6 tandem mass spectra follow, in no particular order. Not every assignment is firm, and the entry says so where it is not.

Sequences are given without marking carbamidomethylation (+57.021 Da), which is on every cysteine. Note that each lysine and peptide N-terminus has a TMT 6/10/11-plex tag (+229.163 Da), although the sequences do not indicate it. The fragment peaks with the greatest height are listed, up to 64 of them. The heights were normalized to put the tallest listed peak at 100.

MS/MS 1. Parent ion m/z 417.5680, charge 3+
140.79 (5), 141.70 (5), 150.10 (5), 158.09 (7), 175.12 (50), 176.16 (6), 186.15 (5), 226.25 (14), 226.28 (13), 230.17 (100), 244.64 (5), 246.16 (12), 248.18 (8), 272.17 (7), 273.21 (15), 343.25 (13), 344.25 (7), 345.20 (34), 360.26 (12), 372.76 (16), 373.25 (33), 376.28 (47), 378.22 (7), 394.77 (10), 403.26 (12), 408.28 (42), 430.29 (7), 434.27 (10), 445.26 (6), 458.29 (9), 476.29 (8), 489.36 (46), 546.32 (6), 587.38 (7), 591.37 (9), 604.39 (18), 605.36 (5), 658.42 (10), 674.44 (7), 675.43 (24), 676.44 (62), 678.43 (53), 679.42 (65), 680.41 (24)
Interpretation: unidentified
Precursor neutral mass: 1249.682 Da

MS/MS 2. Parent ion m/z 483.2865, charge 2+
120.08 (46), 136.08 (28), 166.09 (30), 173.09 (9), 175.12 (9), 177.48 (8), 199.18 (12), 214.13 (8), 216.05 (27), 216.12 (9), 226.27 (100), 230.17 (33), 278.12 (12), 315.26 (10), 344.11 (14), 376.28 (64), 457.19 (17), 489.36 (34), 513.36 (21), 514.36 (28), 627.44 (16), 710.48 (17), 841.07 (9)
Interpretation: unknown
Precursor neutral mass: 964.558 Da

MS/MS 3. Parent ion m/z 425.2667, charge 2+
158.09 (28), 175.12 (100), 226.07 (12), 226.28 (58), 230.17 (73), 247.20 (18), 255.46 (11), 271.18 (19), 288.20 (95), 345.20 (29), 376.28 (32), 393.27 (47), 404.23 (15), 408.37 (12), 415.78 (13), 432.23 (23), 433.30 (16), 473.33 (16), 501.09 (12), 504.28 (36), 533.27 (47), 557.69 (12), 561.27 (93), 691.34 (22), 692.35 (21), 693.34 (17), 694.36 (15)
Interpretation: no reliable match
Precursor neutral mass: 848.519 Da

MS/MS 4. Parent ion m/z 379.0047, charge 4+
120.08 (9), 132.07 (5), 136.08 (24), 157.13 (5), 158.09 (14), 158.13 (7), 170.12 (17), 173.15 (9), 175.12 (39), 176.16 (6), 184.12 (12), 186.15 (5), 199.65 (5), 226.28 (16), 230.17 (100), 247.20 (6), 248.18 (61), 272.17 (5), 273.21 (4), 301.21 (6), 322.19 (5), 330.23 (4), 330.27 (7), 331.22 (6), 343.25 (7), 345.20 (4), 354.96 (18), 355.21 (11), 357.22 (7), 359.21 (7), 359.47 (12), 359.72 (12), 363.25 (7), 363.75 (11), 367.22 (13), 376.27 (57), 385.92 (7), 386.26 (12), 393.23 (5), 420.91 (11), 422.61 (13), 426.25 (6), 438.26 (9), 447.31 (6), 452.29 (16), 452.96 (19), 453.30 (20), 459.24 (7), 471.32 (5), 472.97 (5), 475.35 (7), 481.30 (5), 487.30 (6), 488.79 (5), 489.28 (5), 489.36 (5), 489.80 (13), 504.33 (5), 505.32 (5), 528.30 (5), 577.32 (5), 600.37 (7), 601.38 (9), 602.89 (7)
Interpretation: unidentified
Precursor neutral mass: 1511.990 Da

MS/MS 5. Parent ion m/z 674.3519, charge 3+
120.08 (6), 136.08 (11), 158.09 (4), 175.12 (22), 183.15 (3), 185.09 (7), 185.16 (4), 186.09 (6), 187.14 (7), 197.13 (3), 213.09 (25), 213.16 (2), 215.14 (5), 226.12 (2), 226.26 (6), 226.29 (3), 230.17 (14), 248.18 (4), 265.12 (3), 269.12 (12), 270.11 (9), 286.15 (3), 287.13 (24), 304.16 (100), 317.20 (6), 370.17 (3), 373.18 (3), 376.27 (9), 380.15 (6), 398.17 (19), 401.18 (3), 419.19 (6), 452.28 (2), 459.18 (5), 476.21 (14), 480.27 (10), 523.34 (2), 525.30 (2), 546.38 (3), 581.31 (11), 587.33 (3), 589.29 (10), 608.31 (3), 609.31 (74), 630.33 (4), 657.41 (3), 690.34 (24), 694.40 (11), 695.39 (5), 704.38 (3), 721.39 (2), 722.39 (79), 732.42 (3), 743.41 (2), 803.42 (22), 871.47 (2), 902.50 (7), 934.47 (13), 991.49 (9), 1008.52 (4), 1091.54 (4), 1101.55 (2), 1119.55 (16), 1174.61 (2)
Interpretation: no reliable match
Precursor neutral mass: 2020.034 Da

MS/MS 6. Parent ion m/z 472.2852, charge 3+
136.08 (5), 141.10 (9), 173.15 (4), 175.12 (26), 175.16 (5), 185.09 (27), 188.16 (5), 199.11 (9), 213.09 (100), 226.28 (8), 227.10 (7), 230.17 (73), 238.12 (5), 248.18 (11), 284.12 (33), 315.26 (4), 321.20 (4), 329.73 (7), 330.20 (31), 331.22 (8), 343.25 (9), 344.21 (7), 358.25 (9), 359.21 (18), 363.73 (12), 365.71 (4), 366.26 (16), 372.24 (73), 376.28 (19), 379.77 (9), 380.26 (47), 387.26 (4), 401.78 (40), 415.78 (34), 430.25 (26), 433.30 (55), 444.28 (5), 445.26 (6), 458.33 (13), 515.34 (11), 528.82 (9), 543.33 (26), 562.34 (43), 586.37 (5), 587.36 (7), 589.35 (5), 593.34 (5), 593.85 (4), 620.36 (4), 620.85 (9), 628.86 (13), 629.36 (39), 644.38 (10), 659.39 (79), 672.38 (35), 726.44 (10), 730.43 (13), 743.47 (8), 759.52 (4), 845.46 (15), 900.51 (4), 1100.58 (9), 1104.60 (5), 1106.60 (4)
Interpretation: EALEPNKR
Chance of being right: 0.65
Also possible: none in contention
Precursor neutral mass: 1413.834 Da
Peak labels: 175.12: y1, 230.17: cleaved tag, 331.22: a1, 359.21: b1, 363.73: y4-NH3++, 372.24: y4++, 430.25: b2, 515.34: a3, 528.82: y7++, 543.33: b3, 644.38: a4, 672.38: b4, 726.44: y4-NH3, 743.47: y4

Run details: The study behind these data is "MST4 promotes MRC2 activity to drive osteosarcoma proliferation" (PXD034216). Sampled organism(s): Homo sapiens. Experimental condition: strain: SaOS-2; material: osteosarcoma cells; tmt mix: MST4 overexpression and empty vector control, three replicates each. Proteolysis: trypsin. These are HCD spectra acquired on Orbitrap Fusion.